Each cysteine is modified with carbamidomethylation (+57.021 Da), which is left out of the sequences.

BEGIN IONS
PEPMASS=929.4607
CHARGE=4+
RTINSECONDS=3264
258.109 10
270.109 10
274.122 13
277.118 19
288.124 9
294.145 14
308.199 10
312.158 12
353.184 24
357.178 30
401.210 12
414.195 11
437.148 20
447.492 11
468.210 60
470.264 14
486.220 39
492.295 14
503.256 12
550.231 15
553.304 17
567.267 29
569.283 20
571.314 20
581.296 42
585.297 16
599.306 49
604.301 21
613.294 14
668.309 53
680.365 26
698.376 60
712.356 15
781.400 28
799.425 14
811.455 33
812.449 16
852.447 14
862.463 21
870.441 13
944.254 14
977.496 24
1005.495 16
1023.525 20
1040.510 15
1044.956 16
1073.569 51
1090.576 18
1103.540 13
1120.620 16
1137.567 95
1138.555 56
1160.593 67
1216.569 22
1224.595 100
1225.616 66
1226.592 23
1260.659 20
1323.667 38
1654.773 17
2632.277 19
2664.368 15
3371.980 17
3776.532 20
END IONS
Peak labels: 274.12 (internal CL), 277.12 (y2-NH3), 294.15 (y2), 353.18 (b3-H2O), 357.18 (internal IQD), 437.15 (internal FEC), 468.21 (b4-H2O), 470.26 (internal IQDI), 486.22 (b4), 550.23 (y4-NH3), 567.27 (y4), 569.28 (y10++), 571.31 (a5), 581.30 (b5-H2O), 599.31 (b5), 668.31 (y5), 680.37 (b6-H2O), 698.38 (b6), 781.40 (y6), 811.46 (b7), 1023.53 (b9-H2O), 1040.51 (y9), 1073.57 (y10-CH4SO), 1137.57 (y10), 1160.59 (y11-CH4SO), 1224.60 (y11), 1323.67 (y12)
Matches:
1. EIQDIVLTEAESVGSSAIFECLVSPSTAITSWM[Oxidation]K [very likely]
Elemental formula: C162H260N38O57S2
Calculated mass: 3713.8056 Da
Matched intensity: 60%
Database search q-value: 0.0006
Neutral mass: 3713.814 Da
Residues the ladder does not order: E1-D4, T8-L22, S26-A28, S31-W32, M33-K34

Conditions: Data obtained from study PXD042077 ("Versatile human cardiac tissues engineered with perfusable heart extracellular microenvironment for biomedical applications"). Taxonomy: Sus scrofa domesticus. Experimental condition: material: decellularized heart extracellular matrix hydrogel. The protease used was trypsin. MS2 spectra: HCD, acquired on Q Exactive HF.